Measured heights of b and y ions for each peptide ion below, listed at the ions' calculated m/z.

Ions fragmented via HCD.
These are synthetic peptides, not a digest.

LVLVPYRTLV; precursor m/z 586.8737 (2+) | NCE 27
118.0863 6 y1
213.1598 515 b2
231.1703 3 y2
326.2438 584 b3
332.2180 1 y3
374.7213 219 y6(2+)
424.2554 25 y7(2+)
425.3122 98 b4
471.7922 4 b8(2+)
480.7975 2 y8(2+)
488.3191 6 y4
522.3650 1 b5
528.3342 1 b9(2+)
651.3824 15 y5
748.4352 999 y6
841.5294 3 b7
847.5036 147 y7
942.5771 7 b8
960.5877 253 y8
1055.6611 5 b9
1059.6561 8 y9

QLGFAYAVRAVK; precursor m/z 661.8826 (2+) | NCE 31
147.1128 201 y1
242.1499 325 b2
246.1812 41 y2
299.1714 167 b3
317.2183 40 y3
403.7478 42 y7(2+)
439.2664 85 y8(2+)
446.2398 56 b4
473.3195 148 y4
503.7771 9 b9(2+)
512.8005 56 y9(2+)
517.2769 38 b5
539.2957 34 b10(2+)
541.3113 165 y10(2+)
572.3879 149 y5
588.8298 190 b11(2+)
597.8533 128 y11(2+)
643.4250 483 y6
680.3402 7 b6
751.3774 12 b7
806.4883 690 y7
850.4457 7 b8
877.5254 642 y8
1006.5469 23 b9
1024.5939 169 y9
1077.5840 20 b10
1081.6152 999 y10
1176.6523 67 b11
1194.6993 89 y11

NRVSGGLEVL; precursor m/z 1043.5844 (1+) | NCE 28
271.1513 338 b2
370.2197 86 b3
457.2518 63 b4
514.2732 93 b5
571.2947 77 b6
684.3787 102 b7
813.4213 999 b8
912.4897 463 b9
929.5414 119 y9

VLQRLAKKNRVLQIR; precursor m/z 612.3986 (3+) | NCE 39
175.1190 999 y1
213.1598 69 b2
341.2183 46 b3
341.2239 46 b6(2+)
469.3189 58 b8(2+)
497.3195 57 b4
529.3456 171 y4
604.3909 123 b10(2+)
613.3962 122 y10(2+)
628.4141 170 y5
669.9382 222 y11(2+)
710.4672 91 b12(2+)
774.4965 128 b13(2+)
809.5356 131 b7

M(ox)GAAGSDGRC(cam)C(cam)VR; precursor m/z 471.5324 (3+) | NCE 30
175.1190 78 y1
205.0641 201 b2
274.1874 14 y2
276.1013 136 b3
347.1384 15 b4
404.1893 791 y6(2+)
461.7027 57 y7(2+)
505.2188 162 y8(2+)
533.7295 590 y9(2+)
569.2480 999 y10(2+)
594.2487 30 y4
604.7666 393 y11(2+)
633.2773 625 y12(2+)

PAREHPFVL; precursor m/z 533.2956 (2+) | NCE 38
132.1019 52 y1
169.0972 20 b2
231.1703 38 y2
296.1535 168 b5(2+)
325.1983 46 b3
344.6799 501 b6(2+)
418.2141 241 b7(2+)
454.2408 106 b4
467.7483 23 b8(2+)
475.2915 28 y4
591.2997 999 b5
835.4210 73 b7

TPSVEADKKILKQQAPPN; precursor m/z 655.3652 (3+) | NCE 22
133.0608 15 y1
199.1077 124 b2
230.1135 251 y2
286.1397 24 b3
327.1663 999 y3
385.2082 48 b4
398.2034 51 y4
478.7560 82 b9(2+)
504.7955 14 y9(2+)
514.2507 34 b5
535.2980 95 b10(2+)
568.8430 39 y10(2+)
585.2878 14 b6
591.8401 91 b11(2+)
632.8904 315 y11(2+)
654.3206 21 y6
690.4039 16 y12(2+)
700.3148 148 b7
719.9169 21 b13(2+)
725.9225 52 y13(2+)
782.4155 59 y7
783.9461 58 b14(2+)
790.4437 140 y14(2+)
819.4647 922 b15(2+)
828.4098 19 b8
839.9780 48 y15(2+)
867.9911 205 b16(2+)
883.4940 240 y16(2+)
895.4996 38 y8
932.0204 21 y17(2+)
956.5048 11 b9
1008.5837 25 y9

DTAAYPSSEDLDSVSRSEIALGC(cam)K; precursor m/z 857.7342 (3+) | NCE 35
147.1128 450 y1
217.0819 250 b2
288.1190 694 b3
307.1435 283 y2
359.1561 787 b4
364.1649 571 y3
477.2490 269 y4
548.2861 293 y5
653.8428 124 y12(2+)
661.3702 72 y6
767.8983 163 y14(2+)
933.4491 178 y17(2+)
976.9651 259 y18(2+)
1025.4915 999 y19(2+)
1107.0232 111 y20(2+)
1120.5779 131 y10
1306.6783 135 y12

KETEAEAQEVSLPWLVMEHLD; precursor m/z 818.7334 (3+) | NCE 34
134.0448 238 y1
247.1288 685 y2
258.1448 62 b2
372.1733 66 y6(2+)
380.1796 116 b7(2+)
384.1878 471 y3
444.2089 123 b8(2+)
488.2351 74 b4
508.7302 370 b9(2+)
513.2303 202 y4
558.2644 60 b10(2+)
559.2722 170 b5
570.2813 572 y9(2+)
601.7804 159 b11(2+)
626.8234 71 y10(2+)
644.2708 420 y5
688.3148 428 b6
743.3392 393 y6
759.3519 364 b7
848.4242 91 y14(2+)
856.4233 386 y7
856.4305 386 b15(2+)
887.4105 399 b8
1016.4531 549 b9
1042.5027 199 y8
1115.5215 123 b10
1139.5554 999 y9
1202.5536 145 b11
1315.6376 126 b12
1339.6715 91 y11

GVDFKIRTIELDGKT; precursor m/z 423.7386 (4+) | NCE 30
120.0655 846 y1
157.0972 600 b2
210.6081 67 y4(2+)
248.1605 176 y2
267.1501 182 y5(2+)
272.1241 458 b3
305.1819 642 y3
408.7400 111 b7(2+)
420.2089 999 y4
459.2638 335 b8(2+)
474.2768 185 y12(3+)
512.6191 166 y13(3+)
515.8058 209 b9(2+)
533.2930 262 y5
573.3299 114 y10(2+)
580.3271 848 b10(2+)
637.3774 140 y11(2+)
660.3715 101 b6

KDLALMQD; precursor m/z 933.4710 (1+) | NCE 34
134.0448 19 y1
244.1292 999 b2
262.1034 386 y2
357.2133 813 b3
393.1439 243 y3
428.2504 928 b4
506.2279 41 y4
541.3344 999 b5
672.3749 579 b6
690.3491 20 y6
800.4335 251 b7

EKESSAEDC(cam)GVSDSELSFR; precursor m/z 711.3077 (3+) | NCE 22
175.1190 44 y1
409.2194 247 y3
470.7222 153 y8(2+)
520.2563 82 y9(2+)
522.3035 209 y4
596.7430 258 b11(2+)
628.7824 84 y11(2+)
640.2590 89 b12(2+)
651.3461 92 y5
686.2959 80 y12(2+)
697.7725 72 b13(2+)
738.3781 295 y6
741.2885 53 b14(2+)
761.3312 64 b7
805.8098 105 b15(2+)
853.4050 309 y7
940.4371 999 y8
1093.4103 168 b10
1096.5270 143 y10
1192.4786 132 b11

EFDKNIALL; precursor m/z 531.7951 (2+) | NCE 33
132.1019 999 y1
245.1860 941 y2
277.1183 64 b2
316.2231 18 y3
374.1872 41 b6(2+)
392.1452 22 b3
409.7058 31 b7(2+)
520.2402 94 b4
634.2831 287 b5
671.4450 34 y6
747.3672 420 b6
786.4720 87 y7
818.4043 642 b7
931.4883 124 b8
933.5404 9 y8

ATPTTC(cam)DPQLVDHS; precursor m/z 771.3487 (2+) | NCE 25
173.0921 27 b2
243.1088 17 y2
270.1448 1 b3
358.1357 33 y3
371.1925 7 b4
457.2041 20 y4
472.2402 3 b5
535.7322 3 y9(2+)
570.2882 10 y5
586.2560 12 y10(2+)
632.2708 4 b6
636.7799 8 y11(2+)
685.3063 999 y12(2+)
698.3468 2 y6
718.8274 3 b13(2+)
735.8301 29 y13(2+)
747.2978 7 b7
795.3995 80 y7
910.4265 25 y8
972.4091 2 b9
1070.4572 40 y9
1085.4932 3 b10
1171.5048 43 y10
1184.5616 2 b11
1272.5525 14 y11
1369.6052 29 y12